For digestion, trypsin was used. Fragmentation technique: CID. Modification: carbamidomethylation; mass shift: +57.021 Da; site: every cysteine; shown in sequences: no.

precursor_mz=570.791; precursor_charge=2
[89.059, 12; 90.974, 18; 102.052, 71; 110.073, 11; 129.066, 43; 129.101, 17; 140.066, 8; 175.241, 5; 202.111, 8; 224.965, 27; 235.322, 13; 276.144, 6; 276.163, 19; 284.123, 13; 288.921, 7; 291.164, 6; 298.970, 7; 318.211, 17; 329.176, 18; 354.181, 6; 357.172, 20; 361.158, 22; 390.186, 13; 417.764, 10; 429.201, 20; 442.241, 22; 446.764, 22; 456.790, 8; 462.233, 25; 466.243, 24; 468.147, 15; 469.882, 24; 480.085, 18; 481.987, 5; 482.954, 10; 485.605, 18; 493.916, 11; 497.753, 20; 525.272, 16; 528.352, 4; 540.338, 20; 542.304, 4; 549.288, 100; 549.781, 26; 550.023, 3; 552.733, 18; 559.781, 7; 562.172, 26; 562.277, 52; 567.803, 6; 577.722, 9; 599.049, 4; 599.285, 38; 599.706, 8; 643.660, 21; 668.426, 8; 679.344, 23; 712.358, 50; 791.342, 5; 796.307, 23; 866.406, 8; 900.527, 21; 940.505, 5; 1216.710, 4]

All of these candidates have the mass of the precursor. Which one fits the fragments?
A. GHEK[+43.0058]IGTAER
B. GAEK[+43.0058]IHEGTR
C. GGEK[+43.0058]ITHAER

Best fit: B
Match counts for b and y ions: 0 for A, 7 for B and 0 for C.

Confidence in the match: 0.90
Fragment assignments: imm. H 110.073 | b(2) 129.066 | y(2) 276.163 | b(4) 429.201 | y(7) 2+ 442.241 | y(4) 462.233 | y(8)-H2O 2+ 497.753 | b(5)-NH3 525.272 | precursor-NH3 2+ 562.277 | y(5) 599.285 | b(6) 679.344 | y(6) 712.358